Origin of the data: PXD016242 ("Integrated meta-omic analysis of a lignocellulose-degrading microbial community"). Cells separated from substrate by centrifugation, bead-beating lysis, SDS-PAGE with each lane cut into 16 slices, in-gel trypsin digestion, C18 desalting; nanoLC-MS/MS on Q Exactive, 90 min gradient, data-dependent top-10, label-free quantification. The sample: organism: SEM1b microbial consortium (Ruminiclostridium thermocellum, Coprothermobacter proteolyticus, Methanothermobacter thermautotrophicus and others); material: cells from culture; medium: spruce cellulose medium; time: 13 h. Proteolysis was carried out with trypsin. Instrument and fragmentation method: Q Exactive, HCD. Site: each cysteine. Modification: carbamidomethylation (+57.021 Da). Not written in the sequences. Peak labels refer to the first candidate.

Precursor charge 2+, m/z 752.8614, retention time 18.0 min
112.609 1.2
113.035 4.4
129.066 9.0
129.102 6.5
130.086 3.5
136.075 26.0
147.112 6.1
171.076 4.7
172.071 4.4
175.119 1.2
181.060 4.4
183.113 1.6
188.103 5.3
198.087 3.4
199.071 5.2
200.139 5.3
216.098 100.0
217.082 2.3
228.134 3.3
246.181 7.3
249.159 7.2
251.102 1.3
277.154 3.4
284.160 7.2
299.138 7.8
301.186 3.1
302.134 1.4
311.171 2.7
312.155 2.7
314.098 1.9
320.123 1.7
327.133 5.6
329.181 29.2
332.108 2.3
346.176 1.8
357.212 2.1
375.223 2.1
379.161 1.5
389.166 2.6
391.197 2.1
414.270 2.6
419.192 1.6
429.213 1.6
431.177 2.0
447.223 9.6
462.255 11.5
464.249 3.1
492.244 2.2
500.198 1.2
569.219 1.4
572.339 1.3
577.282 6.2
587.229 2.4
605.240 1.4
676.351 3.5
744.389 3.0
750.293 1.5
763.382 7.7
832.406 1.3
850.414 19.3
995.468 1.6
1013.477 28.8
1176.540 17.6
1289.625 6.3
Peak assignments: 129.102 (y1-18), 130.086 (y1-17), 136.075 (immonium Y), 147.112 (y1), 188.103 (a2), 198.087 (b2-18), 199.071 (b2-17), 200.139 (int(NL-28)), 216.098 (b2), 217.082 (int(SE)), 228.134 (int(NL)), 246.181 (y2), 249.159 (int(LY-28)), 251.102 (int(YS)), 277.154 (int(LY)), 299.138 (int(YY-28)), 301.186 (a3), 302.134 (int(SVD)), 311.171 (b3-18), 312.155 (b3-17), 314.098 (int(DSE-18)), 327.133 (int(YY)), 329.181 (b3), 332.108 (int(DSE)), 357.212 (y3-18), 375.223 (y3), 389.166 (int(SSVD)), 391.197 (int(NLY)), 431.177 (int(VDSE)), 462.255 (y4), 464.249 (a4), 492.244 (b4), 577.282 (y5), 676.351 (y6), 763.382 (y7), 832.406 (y8-18), 850.414 (y8), 995.468 (y9-18), 1013.477 (y9), 1176.540 (y10), 1289.625 (y11)
First choice: TNLYYSSVDSEVK
P(correct): 0.99
PTMs: none
Explained intensity: 84%
Cleavages seen: 11 of 12
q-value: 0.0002
From protein: non-specific protein-tyrosine kinase (Cthe_1363, A3DF66)
Position in protein: 265-277
Protein's organism: Acetivibrio thermocellus
Neutral mass: 1503.708 Da